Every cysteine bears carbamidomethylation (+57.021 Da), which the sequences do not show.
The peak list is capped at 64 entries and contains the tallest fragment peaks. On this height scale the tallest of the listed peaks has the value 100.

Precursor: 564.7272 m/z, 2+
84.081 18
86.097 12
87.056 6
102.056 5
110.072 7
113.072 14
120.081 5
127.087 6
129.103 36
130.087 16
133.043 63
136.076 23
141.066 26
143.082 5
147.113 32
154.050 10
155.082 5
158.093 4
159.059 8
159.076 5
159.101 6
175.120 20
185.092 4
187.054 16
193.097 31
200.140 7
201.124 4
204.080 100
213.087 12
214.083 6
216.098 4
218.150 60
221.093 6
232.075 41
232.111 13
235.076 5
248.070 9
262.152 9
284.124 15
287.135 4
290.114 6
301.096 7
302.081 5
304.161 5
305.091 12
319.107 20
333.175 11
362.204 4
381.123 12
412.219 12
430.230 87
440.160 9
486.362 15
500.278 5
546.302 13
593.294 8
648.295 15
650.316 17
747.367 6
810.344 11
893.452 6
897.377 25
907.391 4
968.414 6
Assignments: 84.081 immonium K-NH3, 129.103 y1-H2O, 130.087 y1-NH3, 133.043 a1, 136.076 immonium Y, 141.066 internal AS-H2O, 147.113 y1, 159.076 internal AS, 185.092 internal PD-CO, 193.097 internal GY-CO, 200.140 y2-H2O, 201.124 y2-NH3, 204.080 a2, 213.087 internal PD, 218.150 y2, 221.093 internal GY, 232.075 b2, 248.070 internal SC, 284.124 internal PDA, 301.096 b3-H2O, 305.091 internal SCG, 319.107 b3, 333.175 y3, 381.123 internal CGY, 412.219 y4-H2O, 430.230 y4, 593.294 y5, 650.316 y6, 810.344 y7, 897.377 y8, 968.414 y9
Interpretation: CASCGYPDAK
How sure: 0.99
Formula: C45H69N13O17S2
Mass error: +2.0 ppm
Matched intensity: 74%
Backbone bonds with an ion: 9 of 9
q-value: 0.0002
Organism: Caenorhabditis elegans
Measured neutral mass: 1127.440 Da
Order taken from the database: none

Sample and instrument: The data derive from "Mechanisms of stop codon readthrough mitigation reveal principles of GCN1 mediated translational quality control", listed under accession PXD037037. The study covers Caenorhabditis elegans and Homo sapiens. The proteins underwent trypsin digestion. Instrument: Q Exactive HF (fragmentation by HCD).